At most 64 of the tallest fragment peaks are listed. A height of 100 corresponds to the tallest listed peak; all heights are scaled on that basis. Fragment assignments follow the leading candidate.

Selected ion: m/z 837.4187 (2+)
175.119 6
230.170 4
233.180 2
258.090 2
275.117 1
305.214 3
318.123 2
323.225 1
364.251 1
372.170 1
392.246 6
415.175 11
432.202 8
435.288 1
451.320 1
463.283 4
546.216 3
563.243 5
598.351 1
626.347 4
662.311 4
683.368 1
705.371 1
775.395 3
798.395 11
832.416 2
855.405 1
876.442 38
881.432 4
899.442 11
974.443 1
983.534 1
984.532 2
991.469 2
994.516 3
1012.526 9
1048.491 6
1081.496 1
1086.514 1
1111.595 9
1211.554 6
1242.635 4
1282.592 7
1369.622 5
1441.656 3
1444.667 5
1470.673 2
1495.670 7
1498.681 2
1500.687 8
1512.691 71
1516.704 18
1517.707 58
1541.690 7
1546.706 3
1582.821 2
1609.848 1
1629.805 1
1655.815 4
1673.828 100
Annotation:
175.119: y1+
305.214: cleaved tag
318.123: y2-NH3+
364.251: a1+
392.246: b1+
415.175: y3-NH3+
432.202: y3+
435.288: a2+
463.283: b2+
546.216: y4-NH3+
563.243: y4+
598.351: a3+
626.347: b3+
662.311: y5+
683.368: b4+
775.395: y6+
798.395: b5+
876.442: y7+
881.432: b6-H2O+
899.442: b6+
974.443: y8-NH3+
984.532: a7+
991.469: y8+
994.516: b7-H2O+
1012.526: b7+
1048.491: y9+
1111.595: b8+
1211.554: y10+
1242.635: b9+
1282.592: y11+
1673.828: precursor+
Leading candidate: (+304.21)-SAYGDTIVMPC(+57.02)R
How sure: 99%
Lower-ranked matches: none
Molecular formula: C65[13C]7H117N17[15N]2O22S2 | Calculated monoisotopic mass: 1672.8238 Da | Mass error: -0.5 ppm | Share of listed intensity explained: 56% | Species: Rattus norvegicus | Order taken from the database: P10-C11

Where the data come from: The origin of the sample is Rattus norvegicus. Experimental condition: material: hippocampus; time: young adult (8 weeks old at start); tmt mix: ethanol gavage and water gavage rats; fraction: 23. The protein sample was treated with trypsin for digestion. Acquisition instrument: Q Exactive HF.